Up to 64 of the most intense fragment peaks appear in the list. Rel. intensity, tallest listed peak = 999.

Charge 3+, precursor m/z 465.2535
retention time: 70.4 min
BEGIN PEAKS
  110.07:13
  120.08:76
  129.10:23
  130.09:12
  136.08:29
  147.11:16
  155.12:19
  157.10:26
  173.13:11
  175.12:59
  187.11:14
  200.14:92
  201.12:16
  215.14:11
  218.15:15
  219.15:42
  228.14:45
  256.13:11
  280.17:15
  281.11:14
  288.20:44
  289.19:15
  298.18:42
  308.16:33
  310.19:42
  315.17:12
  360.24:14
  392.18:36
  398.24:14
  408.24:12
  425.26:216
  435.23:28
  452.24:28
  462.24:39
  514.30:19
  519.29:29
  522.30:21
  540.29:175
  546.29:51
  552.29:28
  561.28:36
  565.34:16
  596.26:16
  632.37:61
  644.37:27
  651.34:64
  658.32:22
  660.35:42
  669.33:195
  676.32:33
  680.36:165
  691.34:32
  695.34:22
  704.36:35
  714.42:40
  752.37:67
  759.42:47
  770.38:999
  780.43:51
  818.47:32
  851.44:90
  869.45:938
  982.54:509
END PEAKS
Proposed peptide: NLSPLVTEDHIR
Confidence in the match: firm
Not ruled out: none
Modified residues: none
Monoisotopic mass: 1392.7361 Da
Matched intensity: 72%
Bond coverage: 10 of 11
Protein match: RNA binding protein, putative (BN1205_013140, B9PYD2)
Measured neutral mass: 1392.739 Da
Peak labels: 175.12 -> y1; 288.20 -> y2; 425.26 -> y3; 540.29 -> y4; 669.33 -> y5; 770.38 -> y6; 869.45 -> y7; 435.23 -> y7(2+); 982.54 -> y8; 228.14 -> b2; 315.17 -> b3; 408.24 -> y3-NH3; 752.37 -> y6-H2O; 851.44 -> y7-H2O; 200.14 -> a2; 173.13 -> int(LS-CO); 201.12 -> int(LS); 280.17 -> int(LSP-H2O); 298.18 -> int(LSP); 110.07 -> imm. H

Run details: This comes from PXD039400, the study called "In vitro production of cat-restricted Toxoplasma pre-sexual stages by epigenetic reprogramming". Organisms in this study: Homo sapiens and Toxoplasma gondii RH. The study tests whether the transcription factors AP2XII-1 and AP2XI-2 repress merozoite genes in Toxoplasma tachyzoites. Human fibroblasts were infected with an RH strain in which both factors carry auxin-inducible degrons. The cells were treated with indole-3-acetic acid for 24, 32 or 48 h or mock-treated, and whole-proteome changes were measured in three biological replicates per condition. Experimental condition: strain: RH AP2XII-1 mAID / AP2XI-2 mAID; material: infected human foreskin fibroblast cells; genotype: AP2XII-1 and AP2XI-2 conditional double knockdown (auxin-inducible degron); treatment: indole-3-acetic acid (AP2 depletion); time: 48 h; medium: DMEM with 10% fetal bovine serum. The digest was prepared with trypsin. The peptides were measured on Q Exactive HF.